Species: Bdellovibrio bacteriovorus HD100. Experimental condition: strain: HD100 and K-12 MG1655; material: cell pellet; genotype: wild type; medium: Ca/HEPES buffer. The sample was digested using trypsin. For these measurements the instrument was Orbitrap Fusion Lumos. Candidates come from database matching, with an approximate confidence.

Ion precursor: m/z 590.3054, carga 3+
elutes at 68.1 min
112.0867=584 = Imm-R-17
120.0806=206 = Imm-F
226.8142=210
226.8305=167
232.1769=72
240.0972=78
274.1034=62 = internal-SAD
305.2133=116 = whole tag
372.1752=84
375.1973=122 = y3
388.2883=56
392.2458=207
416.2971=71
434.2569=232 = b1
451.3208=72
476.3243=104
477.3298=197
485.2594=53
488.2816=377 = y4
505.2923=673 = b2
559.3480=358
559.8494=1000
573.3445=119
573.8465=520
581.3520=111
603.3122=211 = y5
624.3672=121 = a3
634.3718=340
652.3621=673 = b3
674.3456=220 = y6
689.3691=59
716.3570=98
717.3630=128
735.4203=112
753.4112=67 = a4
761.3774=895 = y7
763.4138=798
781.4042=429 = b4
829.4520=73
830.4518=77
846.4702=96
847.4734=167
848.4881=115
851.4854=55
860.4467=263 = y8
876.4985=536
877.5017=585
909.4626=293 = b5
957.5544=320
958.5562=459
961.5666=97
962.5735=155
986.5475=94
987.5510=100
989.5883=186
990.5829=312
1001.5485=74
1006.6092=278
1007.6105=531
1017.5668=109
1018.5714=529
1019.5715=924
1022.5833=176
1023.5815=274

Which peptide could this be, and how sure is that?
1) (+304.21)-EAFEQVSADIAER [confident, 99%]

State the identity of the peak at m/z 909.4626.
For m/z 909.4626, the assignment is b5: the first 5 residues (EAFEQ), charge 1+.

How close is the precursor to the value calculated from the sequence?
The expected m/z is 590.3061, making the error -1.1 ppm.

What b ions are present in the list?
b1, b2, b3, b4 and b5.

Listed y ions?
y3, y4, y5, y6, y7 and y8.